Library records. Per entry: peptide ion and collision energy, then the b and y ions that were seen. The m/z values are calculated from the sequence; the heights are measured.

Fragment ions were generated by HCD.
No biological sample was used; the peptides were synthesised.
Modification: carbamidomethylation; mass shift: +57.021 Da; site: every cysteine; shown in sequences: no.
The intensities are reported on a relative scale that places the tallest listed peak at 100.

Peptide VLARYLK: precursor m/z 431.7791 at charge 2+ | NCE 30
147.11 [18%] <y1>
213.16 [13%] <b2>
260.20 [3%] <y2>
284.20 [1%] <b3>
302.18 [1%] <b5^2+>
325.70 [2%] <y5^2+>
382.24 [24%] <y6^2+>
423.26 [3%] <y3>
440.30 [8%] <b4>
579.36 [5%] <y4>
603.36 [14%] <b5>
650.40 [100%] <y5>
716.45 [20%] <b6>
763.48 [66%] <y6>

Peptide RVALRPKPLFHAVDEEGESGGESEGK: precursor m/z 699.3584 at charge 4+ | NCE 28
147.11 [4%] <y1>
204.13 [13%] <y2>
298.70 [6%] <b5^2+>
375.67 [5%] <y8^2+>
420.21 [11%] <y4>
439.28 [23%] <b11^3+>
462.95 [77%] <b12^3+>
495.98 [77%] <b13^3+>
534.32 [63%] <b14^3+>
577.33 [64%] <b15^3+>
606.27 [9%] <y6>
620.35 [100%] <b16^3+>
639.35 [38%] <b17^3+>
658.41 [23%] <b11^2+>
663.29 [30%] <y7>
682.37 [72%] <b18^3+>
693.93 [11%] <b12^2+>
711.38 [32%] <b19^3+>
740.31 [4%] <y15^2+>
743.46 [12%] <b13^2+>
749.39 [10%] <b21^3+>
750.33 [56%] <y8>
792.41 [9%] <b22^3+>
800.98 [8%] <b14^2+>
864.43 [11%] <b24^3+>
865.50 [8%] <b15^2+>
879.37 [12%] <y9>
930.02 [7%] <b16^2+>
936.39 [53%] <y10>
1065.43 [19%] <y11>
1194.48 [11%] <y12>
1309.50 [32%] <y13>
1408.57 [7%] <y14>

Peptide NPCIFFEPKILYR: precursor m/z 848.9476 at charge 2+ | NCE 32
175.12 [10%] <y1>
212.10 [10%] <b2>
338.18 [2%] <y2>
372.13 [36%] <b3>
451.27 [9%] <y3>
485.22 [13%] <b4>
564.35 [3%] <y4>
606.84 [7%] <y9^2+>
632.29 [8%] <b5>
743.40 [11%] <y11^2+>
789.50 [64%] <y6>
791.93 [33%] <y12^2+>
918.54 [28%] <y7>
1065.61 [53%] <y8>
1212.68 [100%] <y9>
1246.63 [2%] <b10>
1325.76 [29%] <y10>
1485.79 [7%] <y11>

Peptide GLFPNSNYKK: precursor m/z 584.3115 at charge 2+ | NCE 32
147.11 [7%] <y1>
171.11 [15%] <b2>
275.21 [3%] <y2>
318.18 [6%] <b3>
377.20 [2%] <y6^2+>
425.72 [58%] <y7^2+>
438.27 [3%] <y3>
499.26 [34%] <y8^2+>
511.26 [1%] <b9^2+>
552.31 [2%] <y4>
555.80 [1%] <y9^2+>
639.35 [7%] <y5>
753.39 [14%] <y6>
850.44 [100%] <y7>
893.42 [1%] <b8>
997.51 [13%] <y8>

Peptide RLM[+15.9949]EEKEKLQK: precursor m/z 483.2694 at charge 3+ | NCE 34
147.11 [100%] <y1>
275.17 [34%] <y2>
388.26 [45%] <y3>
451.77 [35%] <y7^2+>
516.35 [40%] <y4>
546.27 [55%] <b4>
587.32 [42%] <b9^2+>
645.39 [59%] <y5>
675.31 [57%] <b5>

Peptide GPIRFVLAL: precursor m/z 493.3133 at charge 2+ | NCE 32
132.10 [64%] <y1>
155.08 [4%] <b2>
203.14 [51%] <y2>
268.17 [1%] <b3>
286.17 [1%] <b5^2+>
316.22 [1%] <y3>
335.71 [8%] <b6^2+>
392.25 [3%] <b7^2+>
424.27 [16%] <b4>
427.77 [1%] <b8^2+>
571.34 [13%] <b5>
670.40 [63%] <b6>
718.46 [5%] <y6>
783.49 [100%] <b7>
831.55 [5%] <y7>
854.52 [65%] <b8>

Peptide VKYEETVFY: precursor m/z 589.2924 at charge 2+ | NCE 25
182.08 [86%] <y1>
228.17 [6%] <b2>
329.15 [100%] <y2>
375.69 [1%] <b6^2+>
391.23 [1%] <b3>
425.22 [3%] <b7^2+>
428.22 [2%] <y3>
498.76 [2%] <b8^2+>
520.28 [4%] <b4>
529.27 [1%] <y4>
539.76 [1%] <y8^2+>
649.32 [7%] <b5>
658.31 [1%] <y5>
750.37 [14%] <b6>
849.44 [72%] <b7>
950.41 [1%] <y7>
996.50 [36%] <b8>
1078.51 [1%] <y8>

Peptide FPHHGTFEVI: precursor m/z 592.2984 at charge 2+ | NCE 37
132.10 [100%] <y1>
231.17 [53%] <y2>
245.13 [15%] <b2>
339.16 [33%] <b6^2+>
382.19 [26%] <b3>
412.70 [13%] <b7^2+>
477.22 [34%] <b8^2+>
519.25 [25%] <b4>
677.32 [51%] <b6>
824.38 [34%] <b7>
953.43 [79%] <b8>

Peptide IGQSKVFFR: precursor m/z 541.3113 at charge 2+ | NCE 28
171.11 [6%] <b2>
175.12 [10%] <y1>
299.17 [11%] <b3>
322.19 [5%] <y2>
348.71 [2%] <y5^2+>
386.20 [5%] <b4>
392.23 [4%] <y6^2+>
456.26 [15%] <y7^2+>
469.26 [17%] <y3>
484.77 [100%] <y8^2+>
514.30 [3%] <b5>
568.32 [30%] <y4>
613.37 [5%] <b6>
696.42 [16%] <y5>
760.44 [3%] <b7>
783.45 [44%] <y6>
907.50 [5%] <b8>
911.51 [7%] <y7>
968.53 [13%] <y8>

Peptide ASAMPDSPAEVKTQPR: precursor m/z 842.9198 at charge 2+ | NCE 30
230.11 [28%] <b3>
272.17 [7%] <y2>
361.15 [9%] <b4>
400.23 [2%] <y3>
501.28 [4%] <y4>
513.29 [6%] <y9^2+>
556.81 [19%] <y10^2+>
573.23 [2%] <b6>
614.32 [3%] <y11^2+>
629.37 [9%] <y5>
660.27 [2%] <b7>
662.85 [100%] <y12^2+>
728.37 [16%] <y13^2+>
763.89 [6%] <y14^2+>
807.40 [5%] <y15^2+>
857.48 [4%] <y7>
928.52 [4%] <y8>
1025.57 [27%] <y9>
1112.61 [17%] <y10>
1227.63 [5%] <y11>
1324.69 [81%] <y12>

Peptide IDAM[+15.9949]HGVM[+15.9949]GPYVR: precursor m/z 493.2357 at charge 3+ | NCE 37
175.12 [52%] <y1>
229.12 [31%] <b2>
267.66 [9%] <y4^2+>
274.19 [13%] <y2>
292.63 [1%] <b5^2+>
300.16 [3%] <b3>
321.14 [2%] <b6^2+>
369.68 [1%] <y6^2+>
370.67 [1%] <b7^2+>
437.25 [17%] <y3>
516.26 [87%] <y9^2+>
534.30 [38%] <y4>
589.78 [9%] <y10^2+>
591.32 [100%] <y5>
625.29 [7%] <y11^2+>
641.27 [6%] <b6>
652.29 [1%] <b12^2+>
682.81 [17%] <y12^2+>
738.36 [38%] <y6>
740.34 [6%] <b7>
837.43 [16%] <y7>
894.45 [75%] <y8>
944.40 [1%] <b9>
1031.51 [18%] <y9>

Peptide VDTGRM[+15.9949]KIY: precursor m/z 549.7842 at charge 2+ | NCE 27
182.08 [6%] <y1>
215.10 [12%] <b2>
295.17 [12%] <y2>
316.15 [2%] <b3>
392.21 [1%] <y6^2+>
402.71 [16%] <b7^2+>
423.26 [1%] <y3>
442.74 [61%] <y7^2+>
459.25 [100%] <b8^2+>
500.25 [14%] <y8^2+>
529.27 [1%] <b5>
570.30 [1%] <y4>
676.31 [2%] <b6>
726.40 [1%] <y5>
783.42 [4%] <y6>
804.40 [25%] <b7>
884.47 [9%] <y7>
917.49 [3%] <b8>
999.49 [5%] <y8>

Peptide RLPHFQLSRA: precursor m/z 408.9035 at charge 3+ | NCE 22
252.66 [71%] <b4^2+>
270.19 [5%] <b2>
326.19 [35%] <b5^2+>
333.19 [15%] <y3>
361.20 [53%] <y6^2+>
367.25 [7%] <b3>
390.22 [35%] <b6^2+>
446.27 [65%] <y4>
446.76 [8%] <b7^2+>
478.26 [11%] <y8^2+>
504.30 [100%] <b4>
574.33 [73%] <y5>
651.37 [7%] <b5>
721.40 [41%] <y6>